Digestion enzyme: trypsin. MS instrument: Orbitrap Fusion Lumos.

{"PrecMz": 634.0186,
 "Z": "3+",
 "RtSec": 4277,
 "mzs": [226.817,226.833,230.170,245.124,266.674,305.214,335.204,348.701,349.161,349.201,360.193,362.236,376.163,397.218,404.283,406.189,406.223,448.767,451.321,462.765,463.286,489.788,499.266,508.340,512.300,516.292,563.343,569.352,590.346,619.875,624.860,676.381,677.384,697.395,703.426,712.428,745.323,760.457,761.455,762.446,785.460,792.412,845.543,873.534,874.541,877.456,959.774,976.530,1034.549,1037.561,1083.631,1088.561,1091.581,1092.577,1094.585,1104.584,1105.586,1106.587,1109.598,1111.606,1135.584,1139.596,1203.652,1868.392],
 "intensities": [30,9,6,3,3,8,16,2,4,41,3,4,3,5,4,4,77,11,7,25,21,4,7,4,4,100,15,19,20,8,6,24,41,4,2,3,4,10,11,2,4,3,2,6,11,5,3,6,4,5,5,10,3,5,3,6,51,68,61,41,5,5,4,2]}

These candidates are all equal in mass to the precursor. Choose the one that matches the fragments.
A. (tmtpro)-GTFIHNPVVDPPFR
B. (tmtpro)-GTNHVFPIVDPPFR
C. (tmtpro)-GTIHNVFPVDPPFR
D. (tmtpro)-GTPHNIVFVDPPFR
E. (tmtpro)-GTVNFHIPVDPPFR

The answer is D. Count the b and y ions that match: 3 for A, 3 for B, 3 for C, 11 for D and 3 for E.

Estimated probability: 0.99
Labelled peaks:
- 516.29: y4
- 406.22: b5(2+)
- 349.20: b4(2+)
- 462.77: b6(2+)
- 463.29: b2
- 305.21: cleaved tag
- 499.27: y4-NH3
- 976.53: y8
- 877.46: y7
- 397.22: b5-H2O(2+)
- 362.24: b1
- 697.40: b4
- 349.16: int(PHN)
- 1203.65: y10
- 512.30: b7(2+)
Looks chimeric with: (tmtpro)-GIDLGLMSR, charge 2, m/z 633.36; its peaks: b3 590.35, y6 676.38, b5 760.46, b6 873.53